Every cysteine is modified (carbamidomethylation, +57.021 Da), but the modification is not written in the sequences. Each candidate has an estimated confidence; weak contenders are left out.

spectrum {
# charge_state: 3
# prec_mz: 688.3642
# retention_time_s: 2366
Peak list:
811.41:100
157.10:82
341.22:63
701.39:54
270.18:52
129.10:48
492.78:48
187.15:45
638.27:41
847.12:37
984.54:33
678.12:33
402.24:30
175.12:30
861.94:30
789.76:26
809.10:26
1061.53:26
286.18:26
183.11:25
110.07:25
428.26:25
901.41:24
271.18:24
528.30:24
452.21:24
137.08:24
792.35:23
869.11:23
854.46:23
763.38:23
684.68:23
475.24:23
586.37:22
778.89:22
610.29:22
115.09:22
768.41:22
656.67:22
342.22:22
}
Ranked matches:
1) (carb)-ILATPPQEDAPSVDIANIR (prob. 90%)
Mods: carbamylation on the N-terminus
Elemental formula: C89H147N25O31
Theoretical neutral mass: 2062.0695 Da
Share of listed intensity explained: 57%
Backbone bonds with an ion: 10 of 18
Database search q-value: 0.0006
Protein match: Transketolase (TKT, P29401)
Residues: 284-302
Species: Homo sapiens
Observed mass: 2062.071 Da
Stretches of unproven order: P5-D9, P11-V13, I15-A16, N17-I18
Labelled peaks: y1 (175.12), y3 (402.24), y5 (586.37), y6 (701.39), y9 (984.54), y9 2+ (492.78), y10 2+ (528.30), y15 2+ (811.41), y16 2+ (861.94), b1 (157.10), b2 (270.18), b3 (341.22), y2-NH3 (271.18), b10-H2O (1061.53), a1 (129.10), internal-LAT (286.18), internal-PPQE (452.21), internal-PPQEDA (638.27)

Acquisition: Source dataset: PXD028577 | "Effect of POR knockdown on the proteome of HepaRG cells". Species sampled: Homo sapiens. Sample details: strain: HepaRG; material: differentiated HepaRG cells; genotype: vector control. Digested with trypsin. The spectra were recorded on 6550 iFunnel Q-TOF LC/MS.